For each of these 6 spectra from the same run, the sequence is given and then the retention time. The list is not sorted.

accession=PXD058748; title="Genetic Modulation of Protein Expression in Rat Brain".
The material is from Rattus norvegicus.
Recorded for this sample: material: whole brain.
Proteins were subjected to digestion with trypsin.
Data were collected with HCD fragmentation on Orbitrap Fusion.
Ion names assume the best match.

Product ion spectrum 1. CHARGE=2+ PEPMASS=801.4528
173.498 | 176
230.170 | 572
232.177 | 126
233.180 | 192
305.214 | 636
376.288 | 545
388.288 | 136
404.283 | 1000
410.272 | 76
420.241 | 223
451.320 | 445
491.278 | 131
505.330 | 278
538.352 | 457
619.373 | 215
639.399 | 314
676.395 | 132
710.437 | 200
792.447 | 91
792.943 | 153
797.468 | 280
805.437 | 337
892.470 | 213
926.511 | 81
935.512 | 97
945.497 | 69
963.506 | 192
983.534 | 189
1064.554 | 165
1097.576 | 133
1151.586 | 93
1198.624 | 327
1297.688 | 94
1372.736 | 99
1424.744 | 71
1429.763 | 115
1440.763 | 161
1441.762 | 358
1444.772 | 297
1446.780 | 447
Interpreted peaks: 404.283 b1, 305.214 whole tag, 376.288 a1, 538.352 y2, 451.320 y1, 805.437 b5, 1198.624 y9, 639.399 y3, 797.468 y5, 505.330 b2, 619.373 b3, 892.470 b6, 710.437 y4, 963.506 b7, 983.534 y7, 1064.554 b8, 792.943 precursor-NH3(2+), 1097.576 y8, 676.395 b4, 935.512 a7, 1151.586 b9, 792.447 precursor-H2O(2+), 926.511 y6, 945.497 b7-H2O
Putative peptide: (tmtpro)-VTNGESATSK(tmtpro) - 99%
Eluted at 20.6 min

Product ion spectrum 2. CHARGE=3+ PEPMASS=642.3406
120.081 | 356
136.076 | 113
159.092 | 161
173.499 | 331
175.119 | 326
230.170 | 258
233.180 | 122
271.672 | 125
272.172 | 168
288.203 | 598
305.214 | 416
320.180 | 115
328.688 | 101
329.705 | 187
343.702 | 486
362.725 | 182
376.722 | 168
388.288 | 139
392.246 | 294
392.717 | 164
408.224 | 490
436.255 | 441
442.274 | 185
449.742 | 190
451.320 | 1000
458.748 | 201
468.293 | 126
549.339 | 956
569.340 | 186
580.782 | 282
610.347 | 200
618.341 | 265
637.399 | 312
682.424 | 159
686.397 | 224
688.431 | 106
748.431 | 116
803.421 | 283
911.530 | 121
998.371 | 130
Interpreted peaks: 451.320 y1, 549.339 b2, 408.224 b4(2+), 343.702 b3(2+), 436.255 b1, 305.214 whole tag, 637.399 y2, 580.782 b7(2+), 686.397 b3, 458.748 b5(2+), 449.742 b5-H2O(2+), 159.092 Imm-W, 748.431 y3-NH3
Putative peptide: (tmtpro)-MLHETEDQWK(tmtpro) - 99%
Eluted at 50.8 min

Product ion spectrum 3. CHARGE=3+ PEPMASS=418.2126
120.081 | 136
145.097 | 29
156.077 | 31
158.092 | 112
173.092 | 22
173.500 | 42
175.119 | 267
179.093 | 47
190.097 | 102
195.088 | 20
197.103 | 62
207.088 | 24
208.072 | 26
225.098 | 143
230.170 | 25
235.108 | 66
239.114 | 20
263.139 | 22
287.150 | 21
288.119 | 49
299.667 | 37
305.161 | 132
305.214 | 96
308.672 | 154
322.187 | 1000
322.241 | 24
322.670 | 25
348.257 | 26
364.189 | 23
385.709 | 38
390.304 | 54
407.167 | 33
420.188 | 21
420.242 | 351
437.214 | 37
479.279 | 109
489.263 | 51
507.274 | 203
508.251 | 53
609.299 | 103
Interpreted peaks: 322.187 y2, 420.242 b1, 175.119 y1, 507.274 b2, 225.098 internal-SH, 120.081 Imm-F, 305.161 y2-NH3, 158.092 y1-NH3, 479.279 a2, 609.299 y5, 305.214 whole tag, 197.103 internal-SH-CO, 508.251 y4, 489.263 b2-H2O, 288.119 internal-TAD, 437.214 y3, 145.097 internal-TA-CO, 322.670 b3(2+), 207.088 internal-SH-H2O, 364.189 b4-H2O(2+), 173.092 internal-TA, 420.188 y3-NH3, 239.114 internal-HT
Putative peptide: (tmtpro)-DSHTADFR - 99%
Eluted at 13.9 min

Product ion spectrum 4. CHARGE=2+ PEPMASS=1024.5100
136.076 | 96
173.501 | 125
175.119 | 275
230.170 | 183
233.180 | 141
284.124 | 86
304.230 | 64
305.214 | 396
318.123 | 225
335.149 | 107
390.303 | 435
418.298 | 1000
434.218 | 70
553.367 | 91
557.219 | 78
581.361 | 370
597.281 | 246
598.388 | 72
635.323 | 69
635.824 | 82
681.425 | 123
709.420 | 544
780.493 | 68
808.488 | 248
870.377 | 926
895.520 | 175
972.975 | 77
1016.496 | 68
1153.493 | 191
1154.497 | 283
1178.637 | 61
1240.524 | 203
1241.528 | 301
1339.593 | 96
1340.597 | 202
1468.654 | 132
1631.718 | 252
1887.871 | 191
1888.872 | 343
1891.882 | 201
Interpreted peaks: 418.298 b1, 870.377 y7, 709.420 b3, 390.303 a1, 305.214 whole tag, 581.361 b2, 1241.528 y11 13C, 175.119 y1, 808.488 b4, 597.281 y4, 318.123 y2-NH3, 1240.524 y11, 1153.493 y10, 895.520 b5, 681.425 a3, 335.149 y2, 136.076 Imm-Y, 1339.593 y12, 553.367 a2, 284.124 internal-PAD, 557.219 internal-PADSGE, 434.218 y3, 780.493 a4, 1178.637 b8
Putative peptide: (tmtpro)-LYQVSPADSGEYVC(cam)R - 99%
Eluted at 54.3 min

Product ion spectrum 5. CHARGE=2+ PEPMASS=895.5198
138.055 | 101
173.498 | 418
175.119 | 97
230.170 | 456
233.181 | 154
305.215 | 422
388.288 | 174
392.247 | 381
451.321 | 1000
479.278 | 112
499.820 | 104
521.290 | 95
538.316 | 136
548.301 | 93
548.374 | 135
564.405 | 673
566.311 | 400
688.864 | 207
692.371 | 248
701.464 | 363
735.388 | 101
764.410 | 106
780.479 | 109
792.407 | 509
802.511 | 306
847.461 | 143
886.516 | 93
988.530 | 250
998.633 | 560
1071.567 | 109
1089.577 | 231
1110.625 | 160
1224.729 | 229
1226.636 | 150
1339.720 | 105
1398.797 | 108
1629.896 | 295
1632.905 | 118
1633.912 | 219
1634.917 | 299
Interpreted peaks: 451.321 y1, 564.405 y2, 998.633 y6, 792.407 b5, 305.215 whole tag, 566.311 b3, 392.247 b1, 701.464 y3, 802.511 y4, 988.530 b7, 1089.577 b8, 1224.729 y8, 1226.636 b9, 538.316 a3, 479.278 b2, 1071.567 b8-H2O, 1398.797 y10, 764.410 a5, 1339.720 b10, 499.820 y6(2+), 886.516 precursor-H2O(2+), 548.301 b3-H2O
Putative peptide: (tmtpro)-SSSPEPVTHLK(tmtpro) - 99%
Eluted at 31.3 min

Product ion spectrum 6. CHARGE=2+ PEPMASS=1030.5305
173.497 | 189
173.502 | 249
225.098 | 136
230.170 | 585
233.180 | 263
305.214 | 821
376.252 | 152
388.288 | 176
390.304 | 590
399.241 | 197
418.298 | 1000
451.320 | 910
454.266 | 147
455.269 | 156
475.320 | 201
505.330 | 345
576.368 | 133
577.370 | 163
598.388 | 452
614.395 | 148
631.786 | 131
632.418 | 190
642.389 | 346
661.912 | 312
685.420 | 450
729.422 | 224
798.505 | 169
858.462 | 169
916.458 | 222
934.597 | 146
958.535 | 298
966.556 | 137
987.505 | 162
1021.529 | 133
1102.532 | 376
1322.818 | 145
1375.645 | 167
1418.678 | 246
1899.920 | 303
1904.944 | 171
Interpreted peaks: 418.298 b1, 451.320 y1, 305.214 whole tag, 390.304 a1, 598.388 y2, 685.420 y3, 1102.532 b7, 642.389 b3, 505.330 b2, 958.535 y5, 1418.678 y9, 729.422 b4, 798.505 y4, 858.462 b5, 1375.645 b9, 987.505 b6, 614.395 a3, 225.098 internal-SH, 1021.529 precursor-H2O(2+), 631.786 b8(2+)
Putative peptide: (tmtpro)-ISHSEEDC(cam)LSFK(tmtpro) - 99%
Eluted at 51.5 min